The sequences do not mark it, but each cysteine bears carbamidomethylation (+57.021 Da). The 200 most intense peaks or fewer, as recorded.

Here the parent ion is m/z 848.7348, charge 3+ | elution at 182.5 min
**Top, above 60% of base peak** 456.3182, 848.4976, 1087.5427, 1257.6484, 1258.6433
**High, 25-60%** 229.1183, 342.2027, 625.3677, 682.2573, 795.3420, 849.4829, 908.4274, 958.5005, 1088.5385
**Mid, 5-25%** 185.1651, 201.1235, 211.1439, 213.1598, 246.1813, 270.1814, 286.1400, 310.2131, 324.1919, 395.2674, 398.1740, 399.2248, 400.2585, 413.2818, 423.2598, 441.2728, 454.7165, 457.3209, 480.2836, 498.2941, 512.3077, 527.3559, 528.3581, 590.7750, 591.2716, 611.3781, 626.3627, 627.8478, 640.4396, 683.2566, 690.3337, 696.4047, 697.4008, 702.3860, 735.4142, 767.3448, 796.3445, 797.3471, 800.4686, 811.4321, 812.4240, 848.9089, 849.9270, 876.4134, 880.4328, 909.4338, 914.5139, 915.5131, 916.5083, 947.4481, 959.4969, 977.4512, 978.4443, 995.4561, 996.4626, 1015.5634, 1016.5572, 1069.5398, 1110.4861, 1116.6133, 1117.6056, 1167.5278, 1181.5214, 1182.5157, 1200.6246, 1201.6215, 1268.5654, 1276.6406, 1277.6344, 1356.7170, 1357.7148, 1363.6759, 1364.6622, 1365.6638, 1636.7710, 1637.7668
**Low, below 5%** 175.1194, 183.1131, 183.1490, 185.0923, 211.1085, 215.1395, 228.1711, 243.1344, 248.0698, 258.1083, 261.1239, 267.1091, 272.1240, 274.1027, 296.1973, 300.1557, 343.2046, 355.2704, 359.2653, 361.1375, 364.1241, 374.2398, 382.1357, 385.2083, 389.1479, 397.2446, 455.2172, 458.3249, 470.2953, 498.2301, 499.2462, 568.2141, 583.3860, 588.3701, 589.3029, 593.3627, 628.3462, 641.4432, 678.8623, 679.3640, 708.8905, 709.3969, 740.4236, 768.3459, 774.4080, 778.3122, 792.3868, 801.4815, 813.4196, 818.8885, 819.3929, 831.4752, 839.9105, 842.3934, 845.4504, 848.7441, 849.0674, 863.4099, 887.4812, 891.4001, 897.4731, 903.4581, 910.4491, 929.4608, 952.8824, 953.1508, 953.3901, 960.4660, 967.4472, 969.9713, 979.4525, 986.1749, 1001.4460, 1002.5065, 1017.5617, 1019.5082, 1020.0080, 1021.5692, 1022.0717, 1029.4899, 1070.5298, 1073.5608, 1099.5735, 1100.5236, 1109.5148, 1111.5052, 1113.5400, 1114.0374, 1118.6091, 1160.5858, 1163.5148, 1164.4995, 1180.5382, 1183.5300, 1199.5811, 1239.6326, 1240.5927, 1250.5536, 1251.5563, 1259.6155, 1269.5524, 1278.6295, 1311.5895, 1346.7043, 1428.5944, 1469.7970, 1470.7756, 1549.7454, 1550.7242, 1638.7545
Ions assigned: 246.18 (y2), 359.27 (y3), 456.32 (y4), 527.36 (y5), 640.44 (y6), 800.47 (y7), 914.51 (y8), 1015.56 (y9), 1116.61 (y10), 1276.64 (y11), 1363.68 (y12), 1549.75 (y14), 1636.77 (y15), 818.89 (y15++), 267.11 (b2), 382.14 (b3), 568.21 (b4), 682.26 (b5), 795.34 (b6), 398.17 (b6++), 908.43 (b7), 454.72 (b7++), 995.46 (b8), 498.23 (b8++), 1110.49 (b9), 1181.52 (b10), 1268.57 (b11), 1428.59 (b12), 952.88 (b16++), 228.17 (y2-H2O), 1099.57 (y10-NH3), 1259.62 (y11-NH3), 364.12 (b3-H2O), 778.31 (b6-NH3), 891.40 (b7-NH3), 977.45 (b8-H2O), 1163.51 (b10-H2O), 1164.50 (b10-NH3), 1250.55 (b11-H2O), 767.34 (a6), 880.43 (a7), 274.10 (int(SN[Deamidated]A)), 310.21 (int(PIV)), 361.14 (int(SN[Deamidated]AS)), 395.27 (int(LAPI)), 455.22 (b7++ 13C), 457.32 (y4 13C), 458.32 (y4 13C2), 528.36 (y5 13C), 641.44 (y6 13C), 683.26 (b5 13C), 768.35 (a6 13C), 796.34 (b6 13C), 797.35 (b6 13C2), 819.39 (y15++ 13C), 909.43 (b7 13C), 915.51 (y8 13C), 916.51 (y8 13C2), 953.39 (b16++ 13C), 996.46 (b8 13C), 1182.52 (b10 13C), 1251.56 (b11-H2O 13C), 1277.63 (y11 13C), 1278.63 (y11 13C2), 1637.77 (y15 13C)
Peptide: HEDWNILSN[Deamidated]ASCTTNCLAPIVK
ID confidence: confident, 99%
Other candidates: none in contention
Modifications: deamidation on N9
Molecular formula: C108H170N30O37S2
Precursor error: +1.6 ppm
Bonds covered: 19 of 21

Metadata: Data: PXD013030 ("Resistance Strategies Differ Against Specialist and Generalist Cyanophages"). The protease here was trypsin. The spectra come from Q Exactive, and fragmentation was by HCD.